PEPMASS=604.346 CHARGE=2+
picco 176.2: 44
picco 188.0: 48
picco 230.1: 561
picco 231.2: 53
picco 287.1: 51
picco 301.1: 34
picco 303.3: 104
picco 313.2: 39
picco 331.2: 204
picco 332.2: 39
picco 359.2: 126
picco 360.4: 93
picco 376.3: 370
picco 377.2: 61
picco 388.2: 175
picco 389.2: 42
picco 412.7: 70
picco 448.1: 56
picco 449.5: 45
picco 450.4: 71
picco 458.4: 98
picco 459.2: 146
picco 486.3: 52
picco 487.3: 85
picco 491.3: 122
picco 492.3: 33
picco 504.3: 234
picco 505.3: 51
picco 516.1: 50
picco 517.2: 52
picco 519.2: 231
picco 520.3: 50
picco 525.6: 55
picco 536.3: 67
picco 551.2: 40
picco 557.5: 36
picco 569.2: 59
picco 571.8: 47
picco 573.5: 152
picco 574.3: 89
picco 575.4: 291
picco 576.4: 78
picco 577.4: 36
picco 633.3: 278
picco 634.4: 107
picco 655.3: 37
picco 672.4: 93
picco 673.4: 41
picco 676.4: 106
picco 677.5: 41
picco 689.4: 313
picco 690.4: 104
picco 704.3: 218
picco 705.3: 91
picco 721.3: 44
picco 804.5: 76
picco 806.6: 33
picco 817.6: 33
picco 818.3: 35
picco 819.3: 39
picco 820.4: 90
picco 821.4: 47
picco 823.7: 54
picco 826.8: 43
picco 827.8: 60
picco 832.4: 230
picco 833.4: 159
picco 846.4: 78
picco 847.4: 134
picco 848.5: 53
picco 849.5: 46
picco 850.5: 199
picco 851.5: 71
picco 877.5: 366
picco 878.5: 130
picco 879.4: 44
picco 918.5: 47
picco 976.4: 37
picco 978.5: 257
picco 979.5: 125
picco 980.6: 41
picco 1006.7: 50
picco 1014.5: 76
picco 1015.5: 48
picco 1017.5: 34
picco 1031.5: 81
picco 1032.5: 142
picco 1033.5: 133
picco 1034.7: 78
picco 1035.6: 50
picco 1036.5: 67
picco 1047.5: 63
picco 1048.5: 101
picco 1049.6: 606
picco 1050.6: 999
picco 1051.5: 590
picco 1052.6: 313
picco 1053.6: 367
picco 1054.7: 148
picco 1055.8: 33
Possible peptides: {"(tmt)-TGMNAQK(tmt)": 0.99}
Formula: C45[13C]8H92N12[15N]2O15S | Intensity explained: 36% | Bond coverage: 6 of 6 | Protein: Mg-protoporphyrin IX chelatase (PECAL_2P21940, A0A8J2X0B4) | Residues: 650-656 | Species: Pelagomonas calceolata
Peak annotations: 303.3 -> a1, 331.2 -> b1, 359.2 -> y1-NH3, 376.3 -> y1, 377.2 -> y1 M+1, 388.2 -> b2, 389.2 -> b2 M+1, 486.3 -> y2-H2O, 487.3 -> y2-NH3, 491.3 -> a3, 504.3 -> y2, 505.3 -> y2 M+1, 519.2 -> b3, 520.3 -> b3 M+1, 575.4 -> y3, 576.4 -> y3 M+1, 633.3 -> b4, 634.4 -> b4 M+1, 676.4 -> a5, 689.4 -> y4, 690.4 -> y4 M+1, 704.3 -> b5, 705.3 -> b5 M+1, 820.4 -> y5, 821.4 -> y5 M+1, 832.4 -> b6, 833.4 -> b6 M+1, 877.5 -> y6, 878.5 -> y6 M+1

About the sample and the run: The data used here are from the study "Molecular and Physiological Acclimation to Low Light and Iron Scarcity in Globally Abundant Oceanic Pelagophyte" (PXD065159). Organism of origin: Pelagomonas calceolata. Recorded for this sample: strain: CCMP1756; material: cells; medium: Aquil synthetic seawater; mixed conditions: iron replete, deplete and resupply at high and low light, day and night, plus pooled reference; fraction: 10. Enzymatic digestion was performed using trypsin. Spectra were acquired by CID fragmentation; the instrument was LTQ Orbitrap Velos. Fragment tolerance: 0.5 m/z.